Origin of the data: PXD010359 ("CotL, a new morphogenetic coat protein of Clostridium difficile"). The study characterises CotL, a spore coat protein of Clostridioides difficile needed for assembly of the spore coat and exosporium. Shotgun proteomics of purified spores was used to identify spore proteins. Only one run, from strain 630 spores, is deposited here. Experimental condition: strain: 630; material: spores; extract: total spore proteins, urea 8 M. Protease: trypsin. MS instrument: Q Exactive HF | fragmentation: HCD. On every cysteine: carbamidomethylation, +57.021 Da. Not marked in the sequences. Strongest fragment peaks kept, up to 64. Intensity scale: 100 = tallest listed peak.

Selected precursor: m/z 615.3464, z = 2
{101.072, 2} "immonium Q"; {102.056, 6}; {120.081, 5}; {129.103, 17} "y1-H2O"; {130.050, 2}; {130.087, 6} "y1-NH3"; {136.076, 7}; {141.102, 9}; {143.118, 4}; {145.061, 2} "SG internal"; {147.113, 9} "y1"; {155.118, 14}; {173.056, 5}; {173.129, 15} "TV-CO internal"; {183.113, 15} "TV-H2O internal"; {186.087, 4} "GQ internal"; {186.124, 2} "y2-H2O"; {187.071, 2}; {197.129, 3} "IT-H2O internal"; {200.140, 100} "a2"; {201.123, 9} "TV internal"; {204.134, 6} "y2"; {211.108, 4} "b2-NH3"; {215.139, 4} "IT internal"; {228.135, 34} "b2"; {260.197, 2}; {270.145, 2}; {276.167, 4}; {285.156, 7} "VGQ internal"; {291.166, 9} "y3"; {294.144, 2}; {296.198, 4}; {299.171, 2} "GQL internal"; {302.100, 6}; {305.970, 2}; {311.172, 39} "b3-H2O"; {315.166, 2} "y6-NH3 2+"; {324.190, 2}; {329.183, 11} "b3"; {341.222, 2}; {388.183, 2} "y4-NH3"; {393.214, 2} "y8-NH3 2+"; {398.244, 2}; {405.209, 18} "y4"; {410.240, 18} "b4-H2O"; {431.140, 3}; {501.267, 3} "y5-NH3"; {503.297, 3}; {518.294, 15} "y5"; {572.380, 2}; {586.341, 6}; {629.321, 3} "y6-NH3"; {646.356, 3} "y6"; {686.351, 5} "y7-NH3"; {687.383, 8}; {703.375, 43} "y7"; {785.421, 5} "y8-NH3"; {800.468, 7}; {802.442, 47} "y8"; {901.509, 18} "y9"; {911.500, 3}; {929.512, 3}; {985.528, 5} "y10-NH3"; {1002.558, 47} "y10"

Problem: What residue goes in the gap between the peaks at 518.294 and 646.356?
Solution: The difference is 128.062, which corresponds to glutamine (Q), residue mass 128.059.

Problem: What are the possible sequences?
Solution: NITVVGQLNSGK 99%

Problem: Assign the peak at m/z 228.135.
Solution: m/z 228.135 corresponds to b2, i.e. the first 2 residues (NI), charge 1+.

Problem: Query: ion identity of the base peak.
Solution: The signal at m/z 200.140 is annotated a2: the first 2 residues (NI), charge 1+, minus CO.

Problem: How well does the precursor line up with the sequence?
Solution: m/z calculated: 615.3461. Resulting error: +0.6 ppm.